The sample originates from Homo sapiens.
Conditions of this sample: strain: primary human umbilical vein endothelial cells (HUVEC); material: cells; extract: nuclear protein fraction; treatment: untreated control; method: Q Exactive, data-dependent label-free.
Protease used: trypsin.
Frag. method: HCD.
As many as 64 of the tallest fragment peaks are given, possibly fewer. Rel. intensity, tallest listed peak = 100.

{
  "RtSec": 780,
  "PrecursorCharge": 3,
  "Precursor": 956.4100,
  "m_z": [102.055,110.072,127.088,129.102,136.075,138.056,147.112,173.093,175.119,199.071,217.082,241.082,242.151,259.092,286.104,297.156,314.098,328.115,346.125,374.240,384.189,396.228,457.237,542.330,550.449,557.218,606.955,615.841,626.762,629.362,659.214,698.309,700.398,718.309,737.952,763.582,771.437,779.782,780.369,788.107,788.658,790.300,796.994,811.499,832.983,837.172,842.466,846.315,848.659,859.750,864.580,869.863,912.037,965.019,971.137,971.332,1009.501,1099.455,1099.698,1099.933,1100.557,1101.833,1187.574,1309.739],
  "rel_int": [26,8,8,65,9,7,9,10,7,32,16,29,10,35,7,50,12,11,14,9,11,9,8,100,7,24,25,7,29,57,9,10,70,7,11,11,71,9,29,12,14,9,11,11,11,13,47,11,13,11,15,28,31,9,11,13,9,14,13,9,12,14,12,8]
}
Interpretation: AEKQEDSESSEEESDSEEAAASPAQVK
Conf.: 90%
Modified residues: none; Elemental formula: C113H179N31O56; Monoisotopic mass: 2866.2112 Da; Error: -1.1 ppm; Share of listed intensity explained: 47%; Backbone bonds with an ion: 10 of 26; Species: Homo sapiens
Fragment matches: 102.055 is E immonium, 129.102 is y1-H2O, 147.112 is y1, 173.093 is a2, 297.156 is int(PAQ), 328.115 is int(SEE-H2O), 346.125 is int(SEE), 374.240 is y3, 384.189 is int(SPAQ), 457.237 is b4, 542.330 is y5, 629.362 is y6, 700.398 is y7, 771.437 is y8, 842.466 is y9, 1100.557 is y11, 1187.574 is y12